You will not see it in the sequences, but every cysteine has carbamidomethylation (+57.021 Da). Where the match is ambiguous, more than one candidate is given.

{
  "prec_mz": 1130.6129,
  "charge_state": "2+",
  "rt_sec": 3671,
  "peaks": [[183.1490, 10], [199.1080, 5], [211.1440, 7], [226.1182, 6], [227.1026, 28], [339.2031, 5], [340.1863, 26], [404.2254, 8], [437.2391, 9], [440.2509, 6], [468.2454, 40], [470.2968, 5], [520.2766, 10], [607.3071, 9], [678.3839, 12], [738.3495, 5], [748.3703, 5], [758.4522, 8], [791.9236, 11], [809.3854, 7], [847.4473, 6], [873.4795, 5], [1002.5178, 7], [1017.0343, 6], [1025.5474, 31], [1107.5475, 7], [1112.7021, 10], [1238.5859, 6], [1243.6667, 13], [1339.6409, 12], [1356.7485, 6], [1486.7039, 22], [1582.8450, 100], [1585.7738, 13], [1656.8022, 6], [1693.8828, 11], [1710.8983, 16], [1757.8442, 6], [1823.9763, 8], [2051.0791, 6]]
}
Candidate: PIPEIQPELIQEDAAVIATGR [99%]
Chemical formula: C100H166N26O33; Calculated mass: 2259.2111 Da; Intensity explained: 74%; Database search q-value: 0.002; From protein: Malic enzyme (me, P72661); Position in protein: 360-380; Species: Synechocystis sp.; Termini: one end was not made by the enzyme; Residues the ladder does not order: P1-I2, P3-E4, P7-E8, I10-Q11, A14-I17, A18-R21
Peak assignments:
404.23: y4
758.45: y8
873.48: y9
1002.52: y10
1243.67: y12
1356.75: y13
1582.85: y15
791.92: y15^2+
1710.90: y16
1823.98: y17
1025.55: y19^2+
211.14: b2
437.24: b4
678.38: b6
1693.88: y16-NH3
847.45: y16-NH3^2+
1017.03: y19-NH3^2+
183.15: a2
199.11: int PE-CO
226.12: int QP
227.10: int PE
339.20: int IQP
340.19: int IPE
468.25: int PEIQ

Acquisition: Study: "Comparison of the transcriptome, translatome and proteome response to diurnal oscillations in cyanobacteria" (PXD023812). The sample was sourced from Synechocystis sp. PCC 6803 substr. GT-I. Sample details: strain: PCC 6803 substrain GT-I; material: cells; medium: BG-11; setting: turbidostat photobioreactor, artificial day-night light regime, 7% CO2. Protease used: trypsin. Tandem mass spectra were obtained on Q Exactive HF by means of HCD fragmentation.